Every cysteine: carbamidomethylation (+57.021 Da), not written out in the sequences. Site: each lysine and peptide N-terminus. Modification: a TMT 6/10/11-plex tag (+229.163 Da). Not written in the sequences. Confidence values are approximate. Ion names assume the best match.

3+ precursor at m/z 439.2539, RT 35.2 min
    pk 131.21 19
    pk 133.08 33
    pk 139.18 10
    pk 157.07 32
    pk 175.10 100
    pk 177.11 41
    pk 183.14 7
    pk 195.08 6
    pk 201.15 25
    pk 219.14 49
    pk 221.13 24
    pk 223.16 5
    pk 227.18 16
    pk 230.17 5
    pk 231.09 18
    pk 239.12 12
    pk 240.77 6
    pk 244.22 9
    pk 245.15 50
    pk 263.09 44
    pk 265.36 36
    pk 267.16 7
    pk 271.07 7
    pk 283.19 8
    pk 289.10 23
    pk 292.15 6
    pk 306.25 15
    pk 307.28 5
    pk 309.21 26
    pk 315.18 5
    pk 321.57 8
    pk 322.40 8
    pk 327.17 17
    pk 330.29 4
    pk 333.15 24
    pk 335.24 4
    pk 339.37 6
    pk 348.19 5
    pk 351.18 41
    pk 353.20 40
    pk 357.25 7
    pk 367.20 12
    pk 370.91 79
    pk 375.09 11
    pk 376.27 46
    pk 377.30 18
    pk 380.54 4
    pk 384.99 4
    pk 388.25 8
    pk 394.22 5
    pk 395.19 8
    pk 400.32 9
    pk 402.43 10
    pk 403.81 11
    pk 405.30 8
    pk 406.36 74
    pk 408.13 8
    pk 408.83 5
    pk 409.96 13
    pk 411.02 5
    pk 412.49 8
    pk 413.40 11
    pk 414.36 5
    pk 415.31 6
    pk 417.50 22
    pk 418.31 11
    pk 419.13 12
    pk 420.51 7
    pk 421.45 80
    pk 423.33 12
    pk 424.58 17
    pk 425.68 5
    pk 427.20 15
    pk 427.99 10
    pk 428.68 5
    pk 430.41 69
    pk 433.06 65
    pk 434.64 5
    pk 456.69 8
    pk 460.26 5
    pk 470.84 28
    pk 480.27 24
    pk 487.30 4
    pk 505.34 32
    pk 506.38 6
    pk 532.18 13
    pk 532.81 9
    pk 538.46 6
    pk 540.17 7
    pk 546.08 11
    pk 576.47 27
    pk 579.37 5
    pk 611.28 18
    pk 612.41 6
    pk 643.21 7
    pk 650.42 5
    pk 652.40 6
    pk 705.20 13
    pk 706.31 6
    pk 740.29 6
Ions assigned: 376.27 [y1+ +K], 505.34 [y2+ +E], 576.47 [y3+ +A], 353.20 [y4++ +E], 419.13 [y5++ +M], 367.20 [b1+ +H], 480.27 [b2+ +L], 611.28 [b3+ +M], 306.25 [b3++], 740.29 [b4+ +E], 370.91 [b4++], 406.36 [b5++ +A], 470.84 [b6++ +E], 506.38 [y2+ iso1], 612.41 [b3+ iso1]
Ranked matches:
1. HLMEAEK (confidence 0.99)
Modified residues: only the fixed ones
Calculated mass: 1314.7372 Da
Precursor error: +2.1 ppm
Share of listed intensity explained: 24%
Cleavages seen: 6 of 6
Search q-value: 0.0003
Protein: Solute carrier family 12 member 6 (SLC12A6, Q9UHW9)
Protein positions: 816-822
Organism: Homo sapiens
Residues the ladder does not order: none

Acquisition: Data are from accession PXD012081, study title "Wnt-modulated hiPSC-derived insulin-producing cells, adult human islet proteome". This one is from Homo sapiens. Conditions of this sample: run type: fraction series; material: hiPSC-derived pancreatic endocrine cells and adult pancreatic islets (mixed in TMT pool); extract: basic pH reversed-phase peptide fraction. Digest: trypsin. Run on Orbitrap Fusion, fragmented with CID. Fragment tolerance: 0.5 m/z.